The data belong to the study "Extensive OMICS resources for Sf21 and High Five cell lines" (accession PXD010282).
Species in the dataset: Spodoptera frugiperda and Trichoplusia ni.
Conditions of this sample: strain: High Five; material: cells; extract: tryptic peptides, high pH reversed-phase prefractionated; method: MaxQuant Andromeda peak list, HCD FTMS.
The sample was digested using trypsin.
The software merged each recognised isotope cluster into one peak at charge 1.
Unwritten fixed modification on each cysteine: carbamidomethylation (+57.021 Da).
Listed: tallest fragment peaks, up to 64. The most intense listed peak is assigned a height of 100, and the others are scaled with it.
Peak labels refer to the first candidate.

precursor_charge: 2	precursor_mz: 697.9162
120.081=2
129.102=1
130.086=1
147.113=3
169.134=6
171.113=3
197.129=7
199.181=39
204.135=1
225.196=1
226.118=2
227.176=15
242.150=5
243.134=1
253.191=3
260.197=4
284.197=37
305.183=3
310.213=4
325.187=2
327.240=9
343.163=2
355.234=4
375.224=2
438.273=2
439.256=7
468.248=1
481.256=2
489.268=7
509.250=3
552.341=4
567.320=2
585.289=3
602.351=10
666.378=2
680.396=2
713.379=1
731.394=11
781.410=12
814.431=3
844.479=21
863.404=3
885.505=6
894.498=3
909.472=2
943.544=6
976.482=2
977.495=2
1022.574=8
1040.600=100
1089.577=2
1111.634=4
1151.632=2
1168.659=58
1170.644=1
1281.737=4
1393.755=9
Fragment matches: 147.113 = y(1) +K, 260.197 = y(2) +L, 375.224 = y(3) +D, 489.268 = y(4) +N, 602.351 = y(5) +L, 731.394 = y(6) +E, 844.479 = y(7) +I, 943.544 = y(8) +V, 1040.600 = y(9) +P, 1111.634 = y(10) +A, 1168.659 = y(11) +G, 1281.737 = y(12) +I, 227.176 = b(2) +II, 284.197 = b(3) +G, 355.234 = b(4) +A, 129.102 = y(1)-H2O, 130.086 = y(1)-NH3, 713.379 = y(6)-H2O, 1151.632 = y(11)-NH3, 199.181 = a(2), 327.240 = a(4), 169.134 = int(PV-CO), 171.113 = int(IG), 197.129 = int(PV), 226.118 = int(GAP), 242.150 = int(IGA), 243.134 = int(IE), 310.213 = int(PVI), 325.187 = int(GAPV), 343.163 = int(LND), 439.256 = int(PVIE), 552.341 = int(PVIEL), 666.378 = int(PVIELN)
Proposed sequence: IIGAPVIELNDLK
Confidence: high, 99%
Modifications: none; Elemental formula: C64H111N15O19; Monoisotopic mass: 1393.8181 Da; Share of listed intensity explained: 83%; Bond coverage: 12 of 12; Protein's organism: Trichoplusia ni; Neutral mass: 1393.818 Da; Order taken from the database: none